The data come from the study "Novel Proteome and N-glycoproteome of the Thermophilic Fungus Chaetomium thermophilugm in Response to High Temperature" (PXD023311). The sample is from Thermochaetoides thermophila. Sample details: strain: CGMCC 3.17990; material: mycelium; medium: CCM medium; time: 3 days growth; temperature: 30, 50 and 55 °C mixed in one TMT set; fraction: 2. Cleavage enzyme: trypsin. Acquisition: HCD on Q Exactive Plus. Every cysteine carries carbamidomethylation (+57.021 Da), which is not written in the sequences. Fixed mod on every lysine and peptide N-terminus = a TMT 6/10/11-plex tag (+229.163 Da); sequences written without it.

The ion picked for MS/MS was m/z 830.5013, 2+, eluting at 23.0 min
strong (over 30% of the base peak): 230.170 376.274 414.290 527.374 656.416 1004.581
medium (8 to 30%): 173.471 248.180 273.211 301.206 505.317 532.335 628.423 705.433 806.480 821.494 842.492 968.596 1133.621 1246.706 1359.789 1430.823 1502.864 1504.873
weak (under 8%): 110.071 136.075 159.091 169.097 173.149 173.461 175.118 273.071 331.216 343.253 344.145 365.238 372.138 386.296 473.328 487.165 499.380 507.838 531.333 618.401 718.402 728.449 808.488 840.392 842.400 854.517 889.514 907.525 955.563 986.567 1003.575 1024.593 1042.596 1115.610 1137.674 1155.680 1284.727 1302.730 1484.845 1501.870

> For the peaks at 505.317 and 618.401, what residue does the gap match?
Gap of 113.084 observed, consistent with residue mass 113.084 for leucine or isoleucine (L/I).

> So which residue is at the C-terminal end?
K (lysine).

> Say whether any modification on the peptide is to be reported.
Yes: deamidation on Q4.

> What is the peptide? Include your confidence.
ALLQ(+0.98)PTTSIEK
Reliability: 99%

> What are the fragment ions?
intact tag	230.170
a1+	273.211
b1+	301.206
y1+	376.274
a2+	386.296
b2+	414.290
a3+	499.380
y2+	505.317
b3+	527.374
y3+	618.401
a4+	628.423
b4+	656.416
y4+	705.433
y5+	806.480
precursor-H2O++	821.494
b6+	854.517
y6-H2O+	889.514
y6+	907.525
b7+	955.563
y7-H2O+	986.567
y7+	1004.581
b8-H2O+	1024.593
b8+	1042.596
y8-H2O+	1115.610
y8+	1133.621
b9-H2O+	1137.674
b9+	1155.680
y9+	1246.706
b10+	1284.727
y10+	1359.789

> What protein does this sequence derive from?
3-hydroxybutyryl-CoA dehydrogenase-like protein (CTHT_0029120, G0S824, Chaetomium thermophilum), residues 96 to 106.

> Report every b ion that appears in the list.
b1, b2, b3, b4, b6, b7, b8, b9 and b10.

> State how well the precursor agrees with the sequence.
Calculated m/z: 830.5003; error: +1.2 ppm.